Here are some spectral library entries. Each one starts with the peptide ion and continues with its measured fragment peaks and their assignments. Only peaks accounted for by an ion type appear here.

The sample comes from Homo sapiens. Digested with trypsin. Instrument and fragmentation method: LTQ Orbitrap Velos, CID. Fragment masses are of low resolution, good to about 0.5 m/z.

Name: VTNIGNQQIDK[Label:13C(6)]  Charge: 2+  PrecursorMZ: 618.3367
268.37 8 y2+
297.30 7 b3-H2O+
315.37 10 b3+
363.42 5 y3-H2O+
381.47 6 y3+
400.41 20 a4+
428.35 23 b4+
429.43 4 b4+ M+1
468.48 5 b5-NH3+
509.45 9 y4+
518.45 40 y9++
599.58 20 b6+
609.68 93 prec-H2O++
637.58 5 y5+
727.49 5 b7+
751.54 13 y6+
808.60 100 y7+
809.60 30 y7+ M+1
838.63 10 b8-NH3+
839.59 6 b8-NH3+ M+1
921.68 17 y8+
922.74 6 y8+ M+1
951.64 7 b9-NH3+
968.72 8 b9+
969.73 5 b9+ M+1
1035.67 20 y9+
1036.65 8 y9+ M+1
1083.69 8 b10+
1084.71 6 b10+ M+1
How sure: high

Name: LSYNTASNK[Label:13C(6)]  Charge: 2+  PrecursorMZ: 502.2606
201.24 10 b2+
346.41 5 b3-H2O+
354.48 9 y3+
402.49 36 y7++
425.48 10 y4+
446.08 20 y8++
478.49 7 b4+
493.40 100 prec-H2O++
526.54 11 y5+
562.52 7 b5-NH3+
632.43 5 b6-H2O+
633.47 8 b6-NH3+
640.49 19 y6+
803.56 62 y7+
804.56 7 y7+ M+1
890.60 19 y8+
How sure: high